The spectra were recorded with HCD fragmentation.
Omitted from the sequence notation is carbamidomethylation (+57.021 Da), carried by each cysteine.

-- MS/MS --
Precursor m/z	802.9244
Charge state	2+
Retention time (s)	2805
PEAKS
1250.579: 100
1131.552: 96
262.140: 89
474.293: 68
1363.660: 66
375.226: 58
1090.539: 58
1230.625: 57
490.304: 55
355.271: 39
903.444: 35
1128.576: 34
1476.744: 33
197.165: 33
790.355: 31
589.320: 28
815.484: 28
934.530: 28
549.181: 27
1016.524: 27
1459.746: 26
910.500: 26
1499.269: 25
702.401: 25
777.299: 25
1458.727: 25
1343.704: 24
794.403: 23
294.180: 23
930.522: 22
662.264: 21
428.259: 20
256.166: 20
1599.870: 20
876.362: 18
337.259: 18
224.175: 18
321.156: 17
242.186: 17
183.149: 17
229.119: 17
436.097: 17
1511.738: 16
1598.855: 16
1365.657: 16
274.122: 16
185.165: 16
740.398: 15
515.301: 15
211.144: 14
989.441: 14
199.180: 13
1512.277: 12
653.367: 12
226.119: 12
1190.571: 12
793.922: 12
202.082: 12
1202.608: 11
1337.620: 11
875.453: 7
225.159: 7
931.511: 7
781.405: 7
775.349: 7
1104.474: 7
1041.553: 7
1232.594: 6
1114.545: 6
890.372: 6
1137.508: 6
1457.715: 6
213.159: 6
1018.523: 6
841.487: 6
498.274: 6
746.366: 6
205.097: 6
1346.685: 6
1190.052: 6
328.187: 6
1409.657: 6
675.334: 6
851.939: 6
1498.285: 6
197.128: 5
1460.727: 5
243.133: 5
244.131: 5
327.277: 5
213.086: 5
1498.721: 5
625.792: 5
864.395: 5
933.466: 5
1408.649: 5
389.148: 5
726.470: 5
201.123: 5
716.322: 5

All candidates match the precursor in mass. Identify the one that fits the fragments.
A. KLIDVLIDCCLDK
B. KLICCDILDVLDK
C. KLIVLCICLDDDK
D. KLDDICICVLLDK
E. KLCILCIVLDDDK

Candidate B. Ion types: b and y; matched: 11 for A, 23 for B, 9 for C, 8 for D and 8 for E.

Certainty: firm
Interpreted peaks:
- 185.165: int(VL-CO)
- 201.123: int(DI-CO)
- 213.159: int(VL)
- 224.175: b_2-H2O
- 225.159: b_2-NH3
- 229.119: int(DI)
- 242.186: b_2
- 244.131: y_2-H2O
- 262.140: y_2
- 274.122: int(IC)
- 327.277: a_3
- 328.187: int(LDV)
- 337.259: b_3-H2O
- 355.271: b_3
- 375.226: y_3
- 389.148: int(CDI)
- 436.097: int(CCD)
- 474.293: y_4
- 498.274: b_4-NH3
- 515.301: b_4
- 549.181: int(ICCD)
- 589.320: y_5
- 625.792: y_10 2+
- 675.334: b_5
- 702.401: y_6
- 790.355: b_6
- 793.922: prec-H2O 2+
- 794.403: prec-NH3 2+
- 815.484: y_7
- 875.453: a_7
- 903.444: b_7
- 930.522: y_8
- 1016.524: b_8
- 1090.539: y_9
- 1131.552: b_9
- 1230.625: b_10
- 1250.579: y_10
- 1343.704: b_11
- 1363.660: y_11
- 1458.727: b_12
- 1476.744: y_12